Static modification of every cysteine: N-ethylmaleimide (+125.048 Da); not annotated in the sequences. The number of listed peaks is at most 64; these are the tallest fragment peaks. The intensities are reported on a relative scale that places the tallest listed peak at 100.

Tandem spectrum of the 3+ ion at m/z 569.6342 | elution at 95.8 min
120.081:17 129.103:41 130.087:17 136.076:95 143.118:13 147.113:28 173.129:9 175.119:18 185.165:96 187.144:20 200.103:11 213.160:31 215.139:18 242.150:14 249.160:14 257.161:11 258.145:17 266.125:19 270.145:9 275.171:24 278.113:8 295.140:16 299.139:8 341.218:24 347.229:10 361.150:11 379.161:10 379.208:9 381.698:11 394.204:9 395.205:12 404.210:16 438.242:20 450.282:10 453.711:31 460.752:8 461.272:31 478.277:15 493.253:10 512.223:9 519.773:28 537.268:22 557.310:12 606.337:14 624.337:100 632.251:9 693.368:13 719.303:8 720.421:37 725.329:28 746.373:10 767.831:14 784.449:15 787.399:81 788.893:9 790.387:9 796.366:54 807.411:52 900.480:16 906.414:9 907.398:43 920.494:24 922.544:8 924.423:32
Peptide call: LGAHVQSNLYYNTVK
Match confidence: confident
Mods: none
Monoisotopic mass: 1705.8788 Da
Error: +1.2 ppm
Matched intensity: 48%
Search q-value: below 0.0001
Protein match: Precocious dissociation of sisters 5, isoform A (pds5, A1Z8S6)
Neutral mass: 1705.881 Da
Stretches of unproven order: L1-A3, T13-V14
Assigned peaks: y1-H2O at 129.103, y1-NH3 at 130.087, imm Y at 136.076, a2 at 143.118, y1 at 147.113, b3 at 242.150, int. GAH at 266.125, int. YN at 278.113, y3 at 347.229, int. YNT-H2O at 361.150, int. YNT at 379.161, b4 at 379.208, y6++ at 394.204, b8-H2O++ at 395.205, b8++ at 404.210, a5 at 450.282, b9++ at 460.752, y4 at 461.272, b5 at 478.277, b6 at 606.337, y5 at 624.337, b7 at 693.368, y6 at 787.399, y14-NH3++ at 788.893, b8-NH3 at 790.387, b8 at 807.411, y7 at 900.480, b9 at 920.494

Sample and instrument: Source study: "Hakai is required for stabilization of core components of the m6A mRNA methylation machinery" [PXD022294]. Sample origin: Drosophila melanogaster. The sample: strain: S2R+; material: cells; genotype: control knockdown (lacZ dsRNA). Digest: trypsin. Spectra were acquired by HCD fragmentation; the instrument was Q Exactive Plus.